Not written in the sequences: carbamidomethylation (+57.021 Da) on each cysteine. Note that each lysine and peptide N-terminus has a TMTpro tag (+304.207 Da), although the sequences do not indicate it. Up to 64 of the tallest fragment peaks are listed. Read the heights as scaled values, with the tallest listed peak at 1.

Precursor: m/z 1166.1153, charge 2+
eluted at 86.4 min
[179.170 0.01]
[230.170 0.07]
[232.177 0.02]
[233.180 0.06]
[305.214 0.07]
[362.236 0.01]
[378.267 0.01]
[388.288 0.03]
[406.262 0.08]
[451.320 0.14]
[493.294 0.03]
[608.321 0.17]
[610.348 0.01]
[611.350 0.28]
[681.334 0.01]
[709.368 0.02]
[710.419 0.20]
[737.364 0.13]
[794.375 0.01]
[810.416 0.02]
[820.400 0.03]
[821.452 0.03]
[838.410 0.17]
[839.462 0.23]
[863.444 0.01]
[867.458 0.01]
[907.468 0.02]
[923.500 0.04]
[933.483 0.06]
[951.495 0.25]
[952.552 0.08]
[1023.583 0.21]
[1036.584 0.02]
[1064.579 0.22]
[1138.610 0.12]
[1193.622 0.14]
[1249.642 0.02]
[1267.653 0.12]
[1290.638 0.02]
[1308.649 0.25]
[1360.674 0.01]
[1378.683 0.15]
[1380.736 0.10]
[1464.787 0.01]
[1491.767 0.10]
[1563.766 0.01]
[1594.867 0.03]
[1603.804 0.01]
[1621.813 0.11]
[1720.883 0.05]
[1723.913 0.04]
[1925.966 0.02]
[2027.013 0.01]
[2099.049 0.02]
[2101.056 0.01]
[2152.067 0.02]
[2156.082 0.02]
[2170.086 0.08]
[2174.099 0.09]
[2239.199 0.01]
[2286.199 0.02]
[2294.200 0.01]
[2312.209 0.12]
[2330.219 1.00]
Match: TSDETLLEDAIEVCK (confidence 0.99)
Modifications: only the fixed ones
Elemental formula: C87[13C]14H169N19[15N]4O36S
Calculated monoisotopic mass: 2330.2172 Da
Precursor error: -0.5 ppm
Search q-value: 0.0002
Protein match: Ubiquitin carboxyl-terminal hydrolase isozyme L3 (Uchl3, Q91Y78)
Position in protein: 196-210
Protein's organism: Rattus norvegicus
Order not shown by the fragments: none
Peak annotations:
cleaved tag 305.214
a1 378.267
b1 406.262
y1 451.320
b2 493.294
b3 608.321
y2 611.350
a4 709.368
y3 710.419
b4 737.364
a5 810.416
b5-H2O 820.400
y4-H2O 821.452
b5 838.410
y4 839.462
a6 923.500
b6-H2O 933.483
b6 951.495
y5 952.552
y6 1023.583
a7 1036.584
b7 1064.579
y7 1138.610
b8 1193.622
y8-H2O 1249.642
y8 1267.653
b9-H2O 1290.638
b9 1308.649
y9 1380.736
y11 1594.867
b12-H2O 1603.804
b12 1621.813
b13 1720.883
y12 1723.913
y14 1925.966

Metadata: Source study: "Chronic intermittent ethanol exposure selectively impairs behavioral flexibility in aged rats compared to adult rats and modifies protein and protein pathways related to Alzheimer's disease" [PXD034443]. Origin (species): Rattus norvegicus. Conditions of this sample: material: hippocampus; time: aged (70 weeks old at start); tmt mix: ethanol gavage and water gavage rats; fraction: 12. Digestion protease: trypsin. Data acquired on Q Exactive HF.